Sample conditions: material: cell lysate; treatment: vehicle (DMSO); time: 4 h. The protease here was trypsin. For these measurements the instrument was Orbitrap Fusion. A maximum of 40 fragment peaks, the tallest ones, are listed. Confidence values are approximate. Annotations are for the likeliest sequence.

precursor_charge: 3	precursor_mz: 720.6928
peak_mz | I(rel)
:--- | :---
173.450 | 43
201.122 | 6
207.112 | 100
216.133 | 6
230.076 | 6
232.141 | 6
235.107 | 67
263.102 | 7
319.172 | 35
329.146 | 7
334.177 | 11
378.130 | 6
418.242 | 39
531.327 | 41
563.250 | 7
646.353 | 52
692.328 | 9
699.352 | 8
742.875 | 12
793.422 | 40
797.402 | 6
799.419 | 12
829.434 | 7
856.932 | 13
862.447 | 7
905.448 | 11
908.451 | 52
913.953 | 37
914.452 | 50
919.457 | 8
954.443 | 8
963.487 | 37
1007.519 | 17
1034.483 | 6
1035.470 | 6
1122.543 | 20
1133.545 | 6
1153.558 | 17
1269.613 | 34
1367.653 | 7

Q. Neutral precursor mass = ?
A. Taking the proton mass 1.00728 off the m/z and then multiplying by 3 gives 2159.057 Da.

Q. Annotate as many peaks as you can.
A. 232.141 -> y2 +GR; 319.172 -> y3 +S; 418.242 -> y4 +V; 531.327 -> y5 +L; 646.353 -> y6 +D; 793.422 -> y7 +F; 908.451 -> y8 +D; 1007.519 -> y9 +V; 1122.543 -> y10 +D; 1269.613 -> y11 +F; 699.352 -> y12^2 +K; 742.875 -> y13^2 +S; 799.419 -> y14^2 +L; 856.932 -> y15^2 +D; 913.953 -> y16^2 +N; 963.487 -> y17^2 +V; 235.107 -> b2 +SF; 334.177 -> b3 +V; 563.250 -> b5 +ND; 1153.558 -> b10; 1367.653 -> b12 +VD; 905.448 -> y16-17^2; 207.112 -> a2; 201.122 -> internal LS; 216.133 -> internal SK; 230.076 -> internal ND; 263.102 -> internal FD; 329.146 -> internal VND; 378.130 -> internal DFD; 914.452 -> y16^2 M+1

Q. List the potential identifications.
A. SFVNDLSKFDVDFDLVSGR
Confidence in the match: 0.99
Alternative assignments: nothing close

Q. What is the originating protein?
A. HPr family phosphocarrier protein (ABID13_003796, A0A3E2VQS7, Enterocloster citroniae), residues 16 to 34; the same sequence is also encoded elsewhere (other genes: 1).

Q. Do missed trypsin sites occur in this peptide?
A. Number missed: 1, directly after K8.

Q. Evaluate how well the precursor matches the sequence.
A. Calc. m/z 720.6918, error +1.4 ppm.

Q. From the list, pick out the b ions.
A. b2, b3, b5, b10 and b12.